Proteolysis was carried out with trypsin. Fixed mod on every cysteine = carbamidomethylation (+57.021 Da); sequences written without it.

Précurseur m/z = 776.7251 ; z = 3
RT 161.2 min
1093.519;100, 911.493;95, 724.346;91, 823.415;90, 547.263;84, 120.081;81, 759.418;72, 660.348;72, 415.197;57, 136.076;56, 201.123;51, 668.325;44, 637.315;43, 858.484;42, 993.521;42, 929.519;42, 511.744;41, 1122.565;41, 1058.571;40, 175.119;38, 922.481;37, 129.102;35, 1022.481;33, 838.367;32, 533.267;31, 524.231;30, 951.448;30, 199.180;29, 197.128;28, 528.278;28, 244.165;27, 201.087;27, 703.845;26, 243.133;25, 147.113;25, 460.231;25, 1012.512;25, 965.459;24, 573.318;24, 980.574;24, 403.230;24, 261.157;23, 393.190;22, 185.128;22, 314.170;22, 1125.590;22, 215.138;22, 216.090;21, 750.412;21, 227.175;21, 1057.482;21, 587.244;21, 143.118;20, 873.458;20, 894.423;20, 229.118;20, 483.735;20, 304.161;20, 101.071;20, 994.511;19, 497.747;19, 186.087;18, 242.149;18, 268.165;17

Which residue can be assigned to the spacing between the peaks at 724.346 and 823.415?
Difference 99.069, in line with valine (V) (residue mass 99.068).

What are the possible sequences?
* GQIGHCLGAAGAIEAVVSLMAM[Oxidation]R: 90%
* GQIGHCLGAAGAIEAVVSLM[Oxidation]AMR: 5%
Too few site-determining ions to place the modification firmly.

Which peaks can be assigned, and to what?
{"imm Q": 101.071, "y1": 175.119, "b2": 186.087, "int(LGA)": 242.149, "int(AIE)": 314.170, "y3": 393.190, "y4-CH4SO": 460.231, "b11^2": 511.744, "y4": 524.231, "b12^2": 547.263, "y5-CH4SO": 573.318, "y5": 637.315, "y6-CH4SO": 660.348, "b14^2": 668.325, "b15^2": 703.845, "y6": 724.346, "y7-CH4SO": 759.418, "y7": 823.415, "y8-CH4SO": 858.484, "b9": 894.423, "y8": 922.481, "y9-CH4SO": 929.519, "b10": 965.459, "y9": 993.521, "b11": 1022.481, "y10-CH4SO": 1058.571, "b12": 1093.519, "y10": 1122.565}

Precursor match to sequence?
theoretical_mz=776.7256; error=-0.6 ppm.

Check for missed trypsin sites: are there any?
No site was missed.

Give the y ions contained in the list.
y1, y3, y4, y5, y6, y7, y8, y9 and y10.

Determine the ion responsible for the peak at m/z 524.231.
What appears at m/z 524.231 is y4, namely the last 4 residues (MAMR), charge 1+.